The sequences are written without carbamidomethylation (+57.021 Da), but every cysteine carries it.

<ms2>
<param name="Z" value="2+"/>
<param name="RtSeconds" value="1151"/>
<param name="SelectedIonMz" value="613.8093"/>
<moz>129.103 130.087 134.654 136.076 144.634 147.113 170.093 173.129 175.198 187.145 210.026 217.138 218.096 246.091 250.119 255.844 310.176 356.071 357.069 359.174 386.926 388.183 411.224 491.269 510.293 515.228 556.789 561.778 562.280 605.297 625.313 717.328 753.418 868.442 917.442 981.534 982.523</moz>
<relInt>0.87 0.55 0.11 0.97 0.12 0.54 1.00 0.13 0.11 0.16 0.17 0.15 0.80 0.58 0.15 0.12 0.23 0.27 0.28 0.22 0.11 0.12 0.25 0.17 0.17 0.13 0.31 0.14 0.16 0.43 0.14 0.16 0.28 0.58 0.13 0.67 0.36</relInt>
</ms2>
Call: NMIDKDVTYK (confidence 0.99)
Molecular formula: C53H87N13O18S
Monoisotopic mass: 1225.6013 Da
Precursor mass error: +2.3 ppm
Matched intensity: 68%
Bond coverage: 9 of 9
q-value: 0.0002
Precursor neutral mass: 1225.604 Da
Residues whose order the peaks leave open: none
Ions assigned:
| m/z | ion |
|---|---|
| 129.103 | y1-H2O |
| 130.087 | y1-NH3 |
| 136.076 | imm. Y |
| 147.113 | y1 |
| 218.096 | a2 |
| 246.091 | b2 |
| 310.176 | y2 |
| 359.174 | b3 |
| 411.224 | y3 |
| 491.269 | y8 2+ |
| 510.293 | y4 |
| 556.789 | y9 2+ |
| 605.297 | precursor-NH3 2+ |
| 625.313 | y5 |
| 717.328 | b6 |
| 753.418 | y6 |
| 868.442 | y7 |
| 917.442 | b8 |
| 981.534 | y8 |

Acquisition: The sample: organism: Plasmodium falciparum; strain: NF54; extract: streptavidin pull-down of biotinylated proteins; method: nanoLC-MS/MS Orbitrap Exploris 480 DDA positive mode. Cleaved with trypsin. The technique used to fragment the peptides was HCD.